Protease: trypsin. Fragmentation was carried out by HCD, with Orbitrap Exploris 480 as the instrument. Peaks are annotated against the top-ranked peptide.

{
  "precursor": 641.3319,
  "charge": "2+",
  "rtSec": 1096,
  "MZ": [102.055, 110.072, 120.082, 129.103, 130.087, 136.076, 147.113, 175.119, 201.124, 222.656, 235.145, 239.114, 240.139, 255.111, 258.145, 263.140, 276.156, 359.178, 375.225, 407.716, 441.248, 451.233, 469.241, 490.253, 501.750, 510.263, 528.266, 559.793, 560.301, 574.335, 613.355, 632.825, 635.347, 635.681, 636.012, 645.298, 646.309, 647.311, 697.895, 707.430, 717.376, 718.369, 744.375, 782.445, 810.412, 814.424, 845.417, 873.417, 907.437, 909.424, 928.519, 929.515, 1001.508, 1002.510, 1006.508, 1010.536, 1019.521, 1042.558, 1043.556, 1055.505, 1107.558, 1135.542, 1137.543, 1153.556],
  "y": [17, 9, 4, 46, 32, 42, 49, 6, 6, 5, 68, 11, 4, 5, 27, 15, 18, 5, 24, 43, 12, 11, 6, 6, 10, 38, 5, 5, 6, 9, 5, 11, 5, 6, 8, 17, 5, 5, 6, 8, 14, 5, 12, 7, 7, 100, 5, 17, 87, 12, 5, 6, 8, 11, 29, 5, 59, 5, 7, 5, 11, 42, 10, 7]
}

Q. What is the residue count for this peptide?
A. Its length is 10 residues.

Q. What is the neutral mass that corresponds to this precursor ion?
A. Computed: 1280.649 Da. Method: (m/z − 1.00728) × 2.

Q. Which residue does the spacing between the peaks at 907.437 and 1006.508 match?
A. The gap comes to 99.071. The residue that fits is valine (V), residue mass 99.068.

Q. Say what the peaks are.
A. b7 = 907.44, a2 = 235.15, y8 = 1019.52, y1 = 147.11, y1-H2O = 129.10, b9 = 1135.54, imm Y = 136.08, y8^2 = 510.26, y1-NH3 = 130.09, b8 = 1006.51, y2-H2O = 258.15, y3 = 375.23, y2 = 276.16, PREFD internal = 645.30, imm E = 102.06, b2 = 263.14, PREFDV internal = 744.38, a9 = 1107.56, y8-NH3^2 = 501.75, y8-H2O = 1001.51, y4 = 490.25, y9^2 = 559.79, imm F = 120.08

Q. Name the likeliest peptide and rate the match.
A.
#1 YVPREFDVEK [0.99]

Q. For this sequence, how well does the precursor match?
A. Compared with the calculated m/z (641.3273), the error amounts to +7.1 ppm.

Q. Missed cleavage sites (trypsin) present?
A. 1, namely after R4.

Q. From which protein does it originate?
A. AAA domain-containing protein (SAMN02745219_02353, A0A1M6IJX8, Desulfofundulus thermosubterraneus), residues 127 to 136.